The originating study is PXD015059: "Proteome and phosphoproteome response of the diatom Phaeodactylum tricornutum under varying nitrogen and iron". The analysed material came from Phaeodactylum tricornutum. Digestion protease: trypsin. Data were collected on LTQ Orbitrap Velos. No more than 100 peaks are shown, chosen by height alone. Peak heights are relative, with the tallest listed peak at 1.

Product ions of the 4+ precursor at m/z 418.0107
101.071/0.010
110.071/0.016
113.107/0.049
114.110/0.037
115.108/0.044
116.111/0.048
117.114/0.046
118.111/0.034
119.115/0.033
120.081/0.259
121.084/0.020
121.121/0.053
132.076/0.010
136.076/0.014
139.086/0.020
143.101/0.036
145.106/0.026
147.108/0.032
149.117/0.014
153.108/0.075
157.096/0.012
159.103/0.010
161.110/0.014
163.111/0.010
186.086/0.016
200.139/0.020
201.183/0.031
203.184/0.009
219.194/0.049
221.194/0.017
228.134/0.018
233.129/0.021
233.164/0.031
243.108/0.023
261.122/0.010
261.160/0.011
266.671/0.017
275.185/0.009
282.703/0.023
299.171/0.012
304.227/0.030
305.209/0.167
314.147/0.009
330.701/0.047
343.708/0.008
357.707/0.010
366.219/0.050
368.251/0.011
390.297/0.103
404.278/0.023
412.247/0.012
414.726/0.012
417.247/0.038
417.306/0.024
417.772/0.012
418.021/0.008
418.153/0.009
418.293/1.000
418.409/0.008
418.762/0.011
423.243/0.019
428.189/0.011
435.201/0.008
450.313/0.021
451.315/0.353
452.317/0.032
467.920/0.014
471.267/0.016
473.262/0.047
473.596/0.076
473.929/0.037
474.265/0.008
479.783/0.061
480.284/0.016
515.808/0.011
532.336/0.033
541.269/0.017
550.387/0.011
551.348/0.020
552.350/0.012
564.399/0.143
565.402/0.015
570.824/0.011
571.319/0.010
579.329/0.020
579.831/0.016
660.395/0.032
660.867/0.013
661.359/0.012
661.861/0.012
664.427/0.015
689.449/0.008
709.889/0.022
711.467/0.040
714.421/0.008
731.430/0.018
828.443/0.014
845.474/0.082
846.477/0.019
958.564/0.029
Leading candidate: (itraq8)-LNQANLFIK(itraq8), 0.99
Modified residues: an iTRAQ 8-plex tag on the N-terminus and an iTRAQ 8-plex tag on K9
Molecular formula: C63[13C]14H129N19[15N]2O19
Mass error: -2.8 ppm
Intensity explained: 35%
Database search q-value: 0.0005
Species: Phaeodactylum tricornutum
Residues whose order the peaks leave open: L1-N2
Peak annotations: [(451.315, "y1"), (564.399, "y2"), (282.703, "y2++"), (711.467, "y3"), (532.336, "b2"), (660.395, "b3"), (731.430, "b4"), (845.474, "b5"), (958.564, "b6"), (828.443, "b5-NH3"), (390.297, "a1"), (299.171, "int ANL"), (428.189, "int NQAN"), (101.071, "Q immonium"), (305.209, "intact tag"), (113.107, "reporter ion"), (114.110, "reporter ion"), (115.108, "reporter ion"), (116.111, "reporter ion"), (117.114, "reporter ion"), (118.111, "reporter ion"), (119.115, "reporter ion"), (121.121, "reporter ion"), (452.317, "y1 iso1"), (565.402, "y2 iso1"), (846.477, "b5 iso1")]